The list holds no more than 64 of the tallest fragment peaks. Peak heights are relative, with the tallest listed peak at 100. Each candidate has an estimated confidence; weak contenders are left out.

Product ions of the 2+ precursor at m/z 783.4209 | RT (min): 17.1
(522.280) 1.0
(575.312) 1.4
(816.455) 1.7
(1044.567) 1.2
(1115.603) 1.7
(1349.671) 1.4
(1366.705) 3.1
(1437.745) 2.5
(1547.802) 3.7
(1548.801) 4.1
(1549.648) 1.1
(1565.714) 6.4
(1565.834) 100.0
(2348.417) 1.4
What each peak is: 575.312 [y5+]; 816.455 [y7+]; 1044.567 [y9+]; 1115.603 [y10+]; 1366.705 [y12+]; 1437.745 [y13+]; 522.280 [b5+]; 1349.671 [y12-NH3+]; 1565.834 [prec+]
Top candidate: KANHAEVLQTGELR (0.90)
PTMs: none
Bonds covered: 6 of 13
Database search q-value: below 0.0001

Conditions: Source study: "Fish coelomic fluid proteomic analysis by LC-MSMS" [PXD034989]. Protein digestion was performed with trypsin. MS/MS acquired on timsTOF Pro.